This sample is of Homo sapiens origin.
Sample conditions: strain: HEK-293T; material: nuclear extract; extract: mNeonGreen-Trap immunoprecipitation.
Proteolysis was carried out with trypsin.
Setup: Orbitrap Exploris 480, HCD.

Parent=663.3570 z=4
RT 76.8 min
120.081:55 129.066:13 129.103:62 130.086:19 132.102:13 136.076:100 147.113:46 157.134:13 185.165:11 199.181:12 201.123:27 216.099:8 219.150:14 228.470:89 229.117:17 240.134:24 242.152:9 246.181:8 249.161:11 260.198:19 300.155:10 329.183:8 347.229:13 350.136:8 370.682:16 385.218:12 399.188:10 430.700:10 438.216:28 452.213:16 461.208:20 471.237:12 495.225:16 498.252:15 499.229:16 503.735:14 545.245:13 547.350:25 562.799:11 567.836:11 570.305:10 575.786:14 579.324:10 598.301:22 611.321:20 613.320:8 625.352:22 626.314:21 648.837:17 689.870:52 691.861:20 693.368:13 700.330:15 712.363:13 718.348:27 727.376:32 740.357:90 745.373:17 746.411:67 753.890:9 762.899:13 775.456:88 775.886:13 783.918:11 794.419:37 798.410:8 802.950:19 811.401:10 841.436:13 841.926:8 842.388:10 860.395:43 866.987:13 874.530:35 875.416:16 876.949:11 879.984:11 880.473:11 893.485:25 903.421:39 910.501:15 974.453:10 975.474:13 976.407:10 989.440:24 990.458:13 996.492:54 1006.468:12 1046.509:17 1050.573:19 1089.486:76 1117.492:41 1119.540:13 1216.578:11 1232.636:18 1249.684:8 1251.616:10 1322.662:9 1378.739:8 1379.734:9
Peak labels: 746.411: y13^2, 129.103: y1-H2O, 120.081: imm F, 689.870: y12^2, 147.113: y1, 718.348: b6, 240.134: b2-H2O, 625.352: y11^2, 260.198: y2, 802.950: y14^2, 130.086: y1-NH3, 1046.509: b10, 700.330: b6-H2O, 910.501: y17^2, 975.474: b9, 866.987: y16^2, 567.836: y10^2, 1379.734: y12+i, 242.152: int(GAL), 216.099: int(SGA), 329.183: int(LSGA), 1249.684: y11, 1378.739: y12
Suggested sequence: EKPSFELSGALLEDTNTFRGVVIK
Estimated probability: 0.90
Bonds covered: 11 of 23 | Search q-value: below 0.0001 | Protein's organism: Homo sapiens
Likely interfering peptide: FVDHVFDEQVIDSLTVK (3+), giving 246.181: y2, 347.229: y3, 499.229: b4, 547.350: y5, 598.301: b5, 775.456: y7, 860.395: b7, 874.530: y8, 989.440: b8, 1117.492: b9